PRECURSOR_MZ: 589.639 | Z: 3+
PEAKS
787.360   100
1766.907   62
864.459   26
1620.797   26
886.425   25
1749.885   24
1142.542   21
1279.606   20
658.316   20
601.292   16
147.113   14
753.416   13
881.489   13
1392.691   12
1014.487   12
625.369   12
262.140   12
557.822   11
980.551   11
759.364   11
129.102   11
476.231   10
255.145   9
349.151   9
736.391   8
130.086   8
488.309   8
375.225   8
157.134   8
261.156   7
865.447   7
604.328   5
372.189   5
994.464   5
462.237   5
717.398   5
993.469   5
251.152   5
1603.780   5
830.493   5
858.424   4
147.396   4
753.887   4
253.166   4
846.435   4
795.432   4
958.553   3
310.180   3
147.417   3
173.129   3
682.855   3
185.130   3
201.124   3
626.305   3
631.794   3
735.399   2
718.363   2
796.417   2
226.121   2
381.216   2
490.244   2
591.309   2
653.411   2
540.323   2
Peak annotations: 147.113 = y1 +K, 262.140 = y2 +D, 375.225 = y3 +L, 488.309 = y4 +L, 625.369 = y5 +H, 881.489 = y7 +QQ, 980.551 = y8 +V, 601.292 = b5, 658.316 = b6 +G, 787.360 = b7 +E, 886.425 = b8 +V, 1014.487 = b9 +Q, 1142.542 = b10 +Q, 1279.606 = b11 +H, 1392.691 = b12 +L, 1620.797 = b14 +LD, 129.102 = y1-H2O, 130.086 = y1-NH3, 864.459 = y7-NH3, 253.166 = b2-NH3, 631.794 = b11-NH3 2+, 1603.780 = b14-NH3, 759.364 = a7, 1766.907 = parent, 251.152 = internal HL
Peptide call: IRDTDGEVQQHLLDK
Assignment confidence: 0.99
PTMs: none
Elemental formula: C74H123N23O27
Monoisotopic mass: 1765.8959 Da
Intensity explained: 69%
Cleavages seen: 10 of 14
From protein: Calcium-transporting ATPase (LOC113498289, A0A7E5W0D9)
Location: 732-746
Organism: Trichoplusia ni
Measured neutral mass: 1765.895 Da
Order taken from the database: I1-D5

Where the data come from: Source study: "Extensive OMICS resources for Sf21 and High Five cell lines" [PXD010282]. Species in the dataset: Spodoptera frugiperda and Trichoplusia ni. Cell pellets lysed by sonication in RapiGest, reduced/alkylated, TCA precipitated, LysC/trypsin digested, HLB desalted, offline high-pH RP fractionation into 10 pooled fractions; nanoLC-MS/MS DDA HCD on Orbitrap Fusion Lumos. The sample: strain: High Five; material: cells; extract: tryptic peptides, high pH reversed-phase prefractionated; method: MaxQuant Andromeda peak list, HCD FTMS. Enzyme used for proteolysis: trypsin. Fragments with a clear isotope pattern were recalculated as singly charged ions.